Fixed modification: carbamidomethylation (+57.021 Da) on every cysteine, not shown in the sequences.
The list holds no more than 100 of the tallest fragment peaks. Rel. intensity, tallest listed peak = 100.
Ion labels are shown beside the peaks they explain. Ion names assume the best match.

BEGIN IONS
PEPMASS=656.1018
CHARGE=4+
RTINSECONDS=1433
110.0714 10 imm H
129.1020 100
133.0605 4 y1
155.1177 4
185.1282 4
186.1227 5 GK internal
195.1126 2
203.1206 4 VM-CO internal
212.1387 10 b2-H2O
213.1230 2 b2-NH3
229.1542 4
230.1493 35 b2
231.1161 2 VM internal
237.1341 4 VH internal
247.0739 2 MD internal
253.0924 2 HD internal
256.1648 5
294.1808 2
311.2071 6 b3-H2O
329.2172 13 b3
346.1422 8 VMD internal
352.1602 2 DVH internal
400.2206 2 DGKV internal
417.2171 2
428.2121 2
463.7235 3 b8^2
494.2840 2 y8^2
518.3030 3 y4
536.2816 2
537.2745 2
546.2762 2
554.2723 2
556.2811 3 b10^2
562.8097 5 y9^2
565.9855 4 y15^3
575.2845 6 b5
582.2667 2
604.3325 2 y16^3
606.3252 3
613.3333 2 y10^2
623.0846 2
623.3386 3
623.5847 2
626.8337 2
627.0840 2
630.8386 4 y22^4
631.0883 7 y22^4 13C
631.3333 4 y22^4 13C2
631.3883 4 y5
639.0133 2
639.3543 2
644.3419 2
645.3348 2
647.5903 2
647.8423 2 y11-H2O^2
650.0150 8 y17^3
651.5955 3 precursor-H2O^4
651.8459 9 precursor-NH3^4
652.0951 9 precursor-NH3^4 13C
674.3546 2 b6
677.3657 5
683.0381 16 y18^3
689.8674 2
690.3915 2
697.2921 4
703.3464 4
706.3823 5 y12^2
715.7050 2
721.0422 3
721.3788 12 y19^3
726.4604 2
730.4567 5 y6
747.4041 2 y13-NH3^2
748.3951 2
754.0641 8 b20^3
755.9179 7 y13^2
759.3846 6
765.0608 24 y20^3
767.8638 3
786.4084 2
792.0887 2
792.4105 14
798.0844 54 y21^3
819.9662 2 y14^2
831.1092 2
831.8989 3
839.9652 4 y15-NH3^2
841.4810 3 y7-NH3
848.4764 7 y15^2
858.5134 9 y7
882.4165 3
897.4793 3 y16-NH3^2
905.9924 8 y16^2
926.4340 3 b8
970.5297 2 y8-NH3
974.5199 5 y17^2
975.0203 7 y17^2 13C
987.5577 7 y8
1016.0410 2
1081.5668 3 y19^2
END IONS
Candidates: {"TKVMDVHDGKVVSTHEQVLRTKN": "near certain, 99%"}
Modifications: none | Elemental formula: C111H189N35O36S | Calculated monoisotopic mass: 2620.3755 Da | Intensity explained: 64% | Protein match: Keratin, type I cytoskeletal 14 (KRT14, P02533) | Location: 450-472 | Neutral mass: 2620.378 Da | Residues the ladder does not order: V12-S13, T21-K22

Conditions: Organism(s): Homo sapiens. Fragmentation type: HCD.